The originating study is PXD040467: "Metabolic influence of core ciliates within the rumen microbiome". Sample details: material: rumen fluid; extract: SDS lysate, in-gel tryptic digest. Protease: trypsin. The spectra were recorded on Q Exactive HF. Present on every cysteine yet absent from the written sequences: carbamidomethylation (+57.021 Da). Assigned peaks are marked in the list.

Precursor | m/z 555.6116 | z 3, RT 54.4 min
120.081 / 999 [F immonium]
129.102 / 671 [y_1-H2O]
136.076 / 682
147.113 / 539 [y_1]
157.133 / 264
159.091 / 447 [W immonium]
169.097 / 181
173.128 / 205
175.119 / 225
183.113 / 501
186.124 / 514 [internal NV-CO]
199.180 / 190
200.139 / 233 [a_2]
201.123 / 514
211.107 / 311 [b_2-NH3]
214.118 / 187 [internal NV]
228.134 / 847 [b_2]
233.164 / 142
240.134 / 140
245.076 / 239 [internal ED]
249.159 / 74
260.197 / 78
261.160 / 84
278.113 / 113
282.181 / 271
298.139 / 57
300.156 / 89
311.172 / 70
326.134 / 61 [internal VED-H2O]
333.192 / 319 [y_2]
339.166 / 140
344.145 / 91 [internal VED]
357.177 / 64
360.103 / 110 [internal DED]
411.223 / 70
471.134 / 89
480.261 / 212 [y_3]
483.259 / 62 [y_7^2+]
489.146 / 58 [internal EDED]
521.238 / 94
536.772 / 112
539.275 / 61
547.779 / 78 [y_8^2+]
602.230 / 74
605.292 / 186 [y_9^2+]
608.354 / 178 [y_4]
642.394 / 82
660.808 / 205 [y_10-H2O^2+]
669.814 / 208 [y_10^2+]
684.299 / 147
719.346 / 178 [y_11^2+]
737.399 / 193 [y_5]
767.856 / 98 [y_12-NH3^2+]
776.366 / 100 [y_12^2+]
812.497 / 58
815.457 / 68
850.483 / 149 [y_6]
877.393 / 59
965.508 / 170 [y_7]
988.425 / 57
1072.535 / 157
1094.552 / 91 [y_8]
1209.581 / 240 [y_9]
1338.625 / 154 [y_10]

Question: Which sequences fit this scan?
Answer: LNVEDEDLEKFWK
Posterior probability: 0.99
Other contenders: n/a

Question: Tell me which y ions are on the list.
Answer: y1, y2, y3, y4, y5, y6, y7, y8, y9, y10, y11 and y12.

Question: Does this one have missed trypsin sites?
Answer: The missed-cleavage count is 1, with no cut after K10.

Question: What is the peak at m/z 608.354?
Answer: m/z 608.354 is y_4: the last 4 residues (KFWK), charge 1+.

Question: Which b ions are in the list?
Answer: b2.